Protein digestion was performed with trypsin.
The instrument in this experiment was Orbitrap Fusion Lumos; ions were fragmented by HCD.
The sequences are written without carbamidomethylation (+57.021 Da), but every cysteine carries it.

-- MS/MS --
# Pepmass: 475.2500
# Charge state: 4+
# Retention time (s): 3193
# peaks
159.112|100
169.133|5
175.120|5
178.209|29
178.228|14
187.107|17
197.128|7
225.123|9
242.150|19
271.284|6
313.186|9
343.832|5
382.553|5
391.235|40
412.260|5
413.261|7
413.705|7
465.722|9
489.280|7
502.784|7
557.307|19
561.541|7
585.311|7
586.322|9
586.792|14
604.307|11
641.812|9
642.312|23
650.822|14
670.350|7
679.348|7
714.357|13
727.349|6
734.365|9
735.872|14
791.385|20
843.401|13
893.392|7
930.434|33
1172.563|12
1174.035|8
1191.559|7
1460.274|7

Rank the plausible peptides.
SVIQAVQK[GG]SEEGHPFK
Estimated probability: 0.99

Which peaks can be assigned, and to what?
y3 = 391.235 | y5 = 585.311 | y6 = 714.357 | y7 = 843.401 | y8 = 930.434 | y8++ = 465.722 | y9 = 1172.563 | y9++ = 586.792 | y10++ = 650.822 | y12++ = 735.872 | b2 = 187.107 | y10-H2O++ = 641.812 | y10-NH3++ = 642.312 | y12-NH3++ = 727.349 | y13-NH3++ = 791.385 | a2 = 159.112 | int IQ = 242.150 | int IQA = 313.186 | int VIQA = 412.260 | int VQK[GG]S = 557.307

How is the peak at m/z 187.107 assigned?
m/z 187.107 represents b2, namely the first 2 residues (SV), charge 1+.

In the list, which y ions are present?
y3, y5, y6, y7, y8, y9, y10 and y12.

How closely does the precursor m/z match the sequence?
The theoretical value, m/z 475.2496, yields a relative error of +0.8 ppm.

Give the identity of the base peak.
m/z 159.112 is a2: the first 2 residues (SV), charge 1+, minus CO.